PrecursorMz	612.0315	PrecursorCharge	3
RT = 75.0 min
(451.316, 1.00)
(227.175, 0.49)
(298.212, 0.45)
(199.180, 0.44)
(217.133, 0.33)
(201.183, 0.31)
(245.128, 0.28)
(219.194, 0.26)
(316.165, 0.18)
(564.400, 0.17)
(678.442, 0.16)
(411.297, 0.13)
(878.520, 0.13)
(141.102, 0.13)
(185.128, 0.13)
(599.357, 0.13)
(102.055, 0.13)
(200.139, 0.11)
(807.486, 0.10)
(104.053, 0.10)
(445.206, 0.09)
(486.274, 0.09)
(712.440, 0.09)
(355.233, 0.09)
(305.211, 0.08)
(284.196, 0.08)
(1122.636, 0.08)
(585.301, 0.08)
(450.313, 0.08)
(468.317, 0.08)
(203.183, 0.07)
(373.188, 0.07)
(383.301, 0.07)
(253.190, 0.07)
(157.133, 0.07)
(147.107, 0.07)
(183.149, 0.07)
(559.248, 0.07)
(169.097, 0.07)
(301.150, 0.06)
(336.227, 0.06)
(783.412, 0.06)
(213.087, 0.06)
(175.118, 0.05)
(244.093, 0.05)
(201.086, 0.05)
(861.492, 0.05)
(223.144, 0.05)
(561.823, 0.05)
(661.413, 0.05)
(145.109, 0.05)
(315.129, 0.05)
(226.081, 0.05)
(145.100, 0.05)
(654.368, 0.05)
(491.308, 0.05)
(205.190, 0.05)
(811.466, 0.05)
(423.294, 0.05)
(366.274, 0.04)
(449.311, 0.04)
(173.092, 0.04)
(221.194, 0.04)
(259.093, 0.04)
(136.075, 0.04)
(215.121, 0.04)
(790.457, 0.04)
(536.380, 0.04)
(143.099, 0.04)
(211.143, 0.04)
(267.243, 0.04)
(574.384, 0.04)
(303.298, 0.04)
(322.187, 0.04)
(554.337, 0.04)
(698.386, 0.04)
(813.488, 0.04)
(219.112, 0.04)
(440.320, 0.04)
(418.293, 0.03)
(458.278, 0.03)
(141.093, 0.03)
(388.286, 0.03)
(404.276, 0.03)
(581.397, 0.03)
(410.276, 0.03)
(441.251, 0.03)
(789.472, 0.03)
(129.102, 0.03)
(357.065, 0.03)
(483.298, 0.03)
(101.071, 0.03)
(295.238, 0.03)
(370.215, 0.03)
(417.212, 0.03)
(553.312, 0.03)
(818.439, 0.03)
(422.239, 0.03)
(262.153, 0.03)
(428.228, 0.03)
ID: LLALLGMPFAENIK(itraq8) (0.99)
Mods: an iTRAQ 8-plex tag on K14
Calculated mass: 1833.0741 Da
Mass error: -0.8 ppm
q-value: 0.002
Neutral mass: 1833.073 Da
Explained peaks:
m/z 102.06: immonium E
m/z 104.05: immonium M
m/z 199.18: a2
m/z 227.18: b2
m/z 284.20: internal-LLG
m/z 298.21: b3
m/z 305.21: intact tag
m/z 315.13: internal-AEN
m/z 316.17: internal-PFA
m/z 355.23: internal-ALLG
m/z 383.30: a4
m/z 411.30: b4
m/z 445.21: internal-PFAE
m/z 451.32: y1
m/z 553.31: y7-NH3 2+
m/z 559.25: internal-PFAEN
m/z 561.82: y7 2+
m/z 564.40: y2
m/z 581.40: b6
m/z 661.41: y3-NH3
m/z 678.44: y3
m/z 712.44: b7
m/z 789.47: y4-H2O
m/z 790.46: y4-NH3
m/z 807.49: y4
m/z 861.49: y5-NH3
m/z 878.52: y5
m/z 1122.64: y7

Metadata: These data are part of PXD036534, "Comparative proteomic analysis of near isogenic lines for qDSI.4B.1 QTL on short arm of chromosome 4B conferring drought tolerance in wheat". Organism(s): Triticum aestivum. Sample details: strain: near-isogenic line pair qDSI.4B.1-8; material: flag leaf; time: 7 days after anthesis; fraction: 8. Enzyme used for proteolysis: trypsin. The instrument was Q Exactive HF.